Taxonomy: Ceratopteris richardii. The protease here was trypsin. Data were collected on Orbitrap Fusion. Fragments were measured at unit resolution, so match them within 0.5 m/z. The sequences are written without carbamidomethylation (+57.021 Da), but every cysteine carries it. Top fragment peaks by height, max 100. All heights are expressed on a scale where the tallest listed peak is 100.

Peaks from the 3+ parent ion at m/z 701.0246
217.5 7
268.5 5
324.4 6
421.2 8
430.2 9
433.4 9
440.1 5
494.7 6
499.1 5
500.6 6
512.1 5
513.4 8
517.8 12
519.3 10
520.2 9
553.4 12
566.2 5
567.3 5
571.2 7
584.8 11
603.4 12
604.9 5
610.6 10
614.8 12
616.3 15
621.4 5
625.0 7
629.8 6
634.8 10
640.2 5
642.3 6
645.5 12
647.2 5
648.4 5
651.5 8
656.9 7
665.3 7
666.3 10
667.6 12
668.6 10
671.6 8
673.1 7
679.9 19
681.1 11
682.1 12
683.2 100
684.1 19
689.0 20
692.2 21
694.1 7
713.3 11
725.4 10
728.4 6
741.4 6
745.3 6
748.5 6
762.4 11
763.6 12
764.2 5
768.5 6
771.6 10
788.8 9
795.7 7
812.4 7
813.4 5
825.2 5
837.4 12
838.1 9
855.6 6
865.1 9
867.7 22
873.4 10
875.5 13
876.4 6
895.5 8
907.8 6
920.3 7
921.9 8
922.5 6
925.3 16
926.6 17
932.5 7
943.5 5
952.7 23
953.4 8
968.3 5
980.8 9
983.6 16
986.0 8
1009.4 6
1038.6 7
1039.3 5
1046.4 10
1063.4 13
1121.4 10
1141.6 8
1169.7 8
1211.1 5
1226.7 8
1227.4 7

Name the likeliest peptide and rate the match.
{"AADVADAVVLIMGLDQSQER": "99%"}

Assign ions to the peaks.
m/z 519.3: y4
m/z 645.5: y11++
m/z 647.2: y5
m/z 713.3: b8
m/z 745.3: y6-NH3
m/z 762.4: y6
m/z 812.4: b9
m/z 813.4: b9 iso1
m/z 837.4: y15++
m/z 873.4: y16++
m/z 875.5: y7
m/z 876.4: y7 iso1
m/z 922.5: y17++
m/z 925.3: b10
m/z 932.5: y8
m/z 1038.6: b11
m/z 1046.4: y9-NH3
m/z 1063.4: y9
m/z 1169.7: b12
m/z 1226.7: b13

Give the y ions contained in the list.
y4, y5, y6, y7, y8, y9, y11, y15, y16 and y17.

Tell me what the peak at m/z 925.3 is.
Peak m/z 925.3 -> b10: the first 10 residues (AADVADAVVL), charge 1+.

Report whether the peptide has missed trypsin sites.
No missed sites.